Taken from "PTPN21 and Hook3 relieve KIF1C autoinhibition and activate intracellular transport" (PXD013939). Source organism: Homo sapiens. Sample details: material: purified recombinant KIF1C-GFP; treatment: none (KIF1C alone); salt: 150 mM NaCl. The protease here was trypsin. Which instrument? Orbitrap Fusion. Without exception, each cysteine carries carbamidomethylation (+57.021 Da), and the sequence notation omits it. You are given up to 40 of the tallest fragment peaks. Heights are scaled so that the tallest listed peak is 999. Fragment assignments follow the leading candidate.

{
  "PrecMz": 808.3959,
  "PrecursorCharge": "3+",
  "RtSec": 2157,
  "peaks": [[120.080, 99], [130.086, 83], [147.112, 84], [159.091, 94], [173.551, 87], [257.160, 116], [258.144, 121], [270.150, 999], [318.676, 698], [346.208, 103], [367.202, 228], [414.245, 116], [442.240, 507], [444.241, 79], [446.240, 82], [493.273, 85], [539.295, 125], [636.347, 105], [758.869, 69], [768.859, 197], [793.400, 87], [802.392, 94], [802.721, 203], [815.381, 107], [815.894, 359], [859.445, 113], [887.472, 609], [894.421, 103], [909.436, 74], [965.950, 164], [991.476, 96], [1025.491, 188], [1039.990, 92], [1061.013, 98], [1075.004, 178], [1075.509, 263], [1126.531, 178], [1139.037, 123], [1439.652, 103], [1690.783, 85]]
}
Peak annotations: F immonium at 120.080 | y1-NH3+ at 130.086 | y1+ at 147.112 | W immonium at 159.091 | y2-H2O+ at 257.160 | y2-NH3+ at 258.144 | b5++ at 270.150 | b6++ at 318.676 | y3+ at 346.208 | b7++ at 367.202 | a4+ at 414.245 | b4+ at 442.240 | b9++ at 444.241 | PPPPG internal at 446.240 | y4+ at 493.273 | b5+ at 539.295 | b6+ at 636.347 | y13++ at 768.859 | y6+ at 793.400 | precursor-H2O+++ at 802.392 | precursor-NH3+++ at 802.721 | b16++ at 815.894 | b9+ at 887.472 | y16++ at 894.421 | b18++ at 965.950 | y18++ at 991.476 | y20-NH3++ at 1061.013 | b20++ at 1075.004 | b20++ M+1 at 1075.509 | b21++ at 1139.037 | y12+ at 1439.652 | y15+ at 1690.783
Candidates:
1. ERGVPPPPGPPSEPVDWNFAQK and a sodium ion in place of a proton (+21.982 Da), position not fixed by the fragments, probability 90%
Taxon: Homo sapiens | Measured neutral mass: 2422.166 Da